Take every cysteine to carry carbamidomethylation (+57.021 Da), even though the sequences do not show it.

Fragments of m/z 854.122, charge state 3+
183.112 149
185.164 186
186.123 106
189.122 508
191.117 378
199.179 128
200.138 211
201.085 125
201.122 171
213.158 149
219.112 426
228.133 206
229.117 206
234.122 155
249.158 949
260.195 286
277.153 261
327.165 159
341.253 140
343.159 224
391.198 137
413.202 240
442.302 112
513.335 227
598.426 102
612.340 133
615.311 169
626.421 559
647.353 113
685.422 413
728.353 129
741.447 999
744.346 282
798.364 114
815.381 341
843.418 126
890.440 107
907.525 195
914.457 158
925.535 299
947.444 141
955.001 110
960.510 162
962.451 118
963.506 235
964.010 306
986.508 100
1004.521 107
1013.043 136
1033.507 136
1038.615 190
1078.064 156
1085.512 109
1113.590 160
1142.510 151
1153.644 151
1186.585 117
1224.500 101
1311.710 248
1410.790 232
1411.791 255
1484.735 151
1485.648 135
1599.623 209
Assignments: 189.122 -> y2+; 341.253 -> b3+; 413.202 -> IDPS internal; 442.302 -> b4+; 513.335 -> b5+; 598.426 -> a6+; 626.421 -> b6+; 647.353 -> b13-H2O++; 741.447 -> b7+; 907.525 -> b9-H2O+; 925.535 -> b9+; 955.001 -> b19-NH3++; 963.506 -> b19++; 964.010 -> b19++ M+1; 1004.521 -> b20-NH3++; 1013.043 -> b20++; 1038.615 -> b10+; 1153.644 -> b11+; 1311.710 -> b13+; 1410.790 -> b14+; 1411.791 -> b14+ M+1
Candidates, best first:
1. KVLTAIDPSIDSAVSDGKQVEAFAV (secure, 99%)
Molecular formula: C113H186N28O39
Theoretical neutral mass: 2559.3432 Da
Share of listed intensity explained: 39%
Bond coverage: 13 of 24
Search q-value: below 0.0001
Neutral mass: 2559.344 Da
Residues whose order the peaks leave open: K1-L3, P8-S9, S12-A13, S15-Q19, E21-F23, A24-V25

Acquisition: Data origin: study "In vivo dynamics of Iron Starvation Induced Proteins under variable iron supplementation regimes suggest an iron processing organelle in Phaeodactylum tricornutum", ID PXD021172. Sample: Phaeodactylum tricornutum. Enzyme: trypsin. MS instrument: Q Exactive Plus.